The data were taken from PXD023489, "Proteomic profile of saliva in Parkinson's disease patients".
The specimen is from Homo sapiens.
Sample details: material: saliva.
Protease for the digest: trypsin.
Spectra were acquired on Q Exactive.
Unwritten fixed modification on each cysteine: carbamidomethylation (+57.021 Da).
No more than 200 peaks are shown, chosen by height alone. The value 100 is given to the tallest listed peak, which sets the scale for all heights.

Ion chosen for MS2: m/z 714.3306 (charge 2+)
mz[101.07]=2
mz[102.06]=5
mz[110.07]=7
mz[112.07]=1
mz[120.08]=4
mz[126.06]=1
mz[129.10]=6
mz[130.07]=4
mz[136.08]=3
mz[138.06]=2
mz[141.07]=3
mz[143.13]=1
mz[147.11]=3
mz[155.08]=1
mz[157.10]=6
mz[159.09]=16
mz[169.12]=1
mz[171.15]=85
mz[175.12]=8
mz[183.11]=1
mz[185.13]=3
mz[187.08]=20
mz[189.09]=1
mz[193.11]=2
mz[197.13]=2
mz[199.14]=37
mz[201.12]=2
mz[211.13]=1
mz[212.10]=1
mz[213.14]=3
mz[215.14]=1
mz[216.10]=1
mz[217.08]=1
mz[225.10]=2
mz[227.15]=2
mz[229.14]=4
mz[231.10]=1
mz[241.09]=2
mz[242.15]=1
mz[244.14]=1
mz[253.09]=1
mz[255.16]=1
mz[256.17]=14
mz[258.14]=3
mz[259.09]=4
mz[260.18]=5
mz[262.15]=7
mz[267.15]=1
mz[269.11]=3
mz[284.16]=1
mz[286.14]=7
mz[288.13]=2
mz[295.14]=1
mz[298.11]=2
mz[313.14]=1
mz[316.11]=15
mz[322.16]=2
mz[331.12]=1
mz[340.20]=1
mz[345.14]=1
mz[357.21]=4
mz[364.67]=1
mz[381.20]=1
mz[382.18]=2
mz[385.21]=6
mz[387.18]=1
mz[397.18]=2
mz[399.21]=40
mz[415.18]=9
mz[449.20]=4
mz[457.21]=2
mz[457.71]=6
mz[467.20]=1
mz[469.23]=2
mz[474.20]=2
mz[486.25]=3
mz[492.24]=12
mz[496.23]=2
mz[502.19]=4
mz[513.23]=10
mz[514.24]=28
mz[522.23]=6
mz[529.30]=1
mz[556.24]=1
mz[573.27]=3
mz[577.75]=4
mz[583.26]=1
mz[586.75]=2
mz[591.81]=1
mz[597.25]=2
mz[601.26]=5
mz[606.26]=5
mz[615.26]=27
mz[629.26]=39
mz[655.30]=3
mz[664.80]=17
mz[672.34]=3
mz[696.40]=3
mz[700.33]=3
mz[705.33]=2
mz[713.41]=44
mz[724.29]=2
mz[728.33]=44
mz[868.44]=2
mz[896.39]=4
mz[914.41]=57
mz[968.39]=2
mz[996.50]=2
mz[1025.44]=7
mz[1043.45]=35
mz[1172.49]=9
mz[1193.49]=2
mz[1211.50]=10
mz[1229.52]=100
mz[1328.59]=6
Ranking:
1. VVGEEWVDDHSR | firm
Modified residues: none
Calculated mass: 1426.6477 Da
Mass error: -0.7 ppm
Matched intensity: 69%
Bond coverage: 11 of 11
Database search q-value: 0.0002
Species: Homo sapiens
Observed mass: 1426.647 Da
Termini: one end was not made by the enzyme
Labelled peaks: y10 at 1229.52; a2 at 171.15; y6 at 728.33; y3 at 399.21; y5 at 629.26; b2 at 199.14; y8 at 1043.45; y4 at 514.24; y10++ at 615.26; y11++ at 664.80; int. GEE at 316.11; b3 at 256.17; y10-H2O at 1211.50; y8-H2O++ at 513.23; y9 at 1172.49; int. VGEE at 415.18; y1 at 175.12; y8-H2O at 1025.44; int. VGE at 286.14; y2 at 262.15; immonium H at 110.07; y7++ at 457.71; y11 at 1328.59; int. VG at 157.10; b4 at 385.21; y8++ at 522.23; y10-H2O++ at 606.26; immonium E at 102.06; a4 at 357.21; int. GEEW at 502.19; y7-NH3++ at 449.20; int. EE at 259.09; y9-H2O++ at 577.75; y7-H2O at 896.39; b6 at 700.33; a6 at 672.34; y4-H2O at 496.23; y9++ at 586.75; p-H2O++ at 705.33; y3-NH3 at 382.18; y3-H2O at 381.20; y6++ at 364.67; int. DH at 253.09; int. EE-CO at 231.10